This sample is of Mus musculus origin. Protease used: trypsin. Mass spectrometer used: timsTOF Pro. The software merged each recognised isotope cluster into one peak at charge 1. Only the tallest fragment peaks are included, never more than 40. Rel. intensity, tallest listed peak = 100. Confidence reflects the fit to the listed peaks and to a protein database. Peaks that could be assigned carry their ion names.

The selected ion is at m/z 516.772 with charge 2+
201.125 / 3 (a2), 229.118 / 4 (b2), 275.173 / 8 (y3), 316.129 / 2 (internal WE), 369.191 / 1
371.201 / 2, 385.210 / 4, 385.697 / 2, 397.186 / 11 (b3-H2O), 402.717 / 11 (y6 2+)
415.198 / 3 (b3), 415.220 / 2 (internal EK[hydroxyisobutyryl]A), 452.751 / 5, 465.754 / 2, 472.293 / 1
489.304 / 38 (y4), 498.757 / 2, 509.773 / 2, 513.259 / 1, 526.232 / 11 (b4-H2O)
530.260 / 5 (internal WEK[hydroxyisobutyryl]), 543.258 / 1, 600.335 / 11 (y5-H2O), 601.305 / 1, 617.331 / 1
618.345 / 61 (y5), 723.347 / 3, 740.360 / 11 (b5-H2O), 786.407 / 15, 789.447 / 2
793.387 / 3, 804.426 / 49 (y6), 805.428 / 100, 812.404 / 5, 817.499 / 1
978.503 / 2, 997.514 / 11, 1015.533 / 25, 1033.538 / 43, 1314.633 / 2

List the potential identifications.
EVWEK[hydroxyisobutyryl]AGK
Chance of being right: 90%
Alternative assignments: n/a

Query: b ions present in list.
b2 and b3.

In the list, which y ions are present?
y3, y4, y5 and y6.

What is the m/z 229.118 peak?
The peak at m/z 229.118 is the ion b2, which here means the first 2 residues (EV), charge 1+.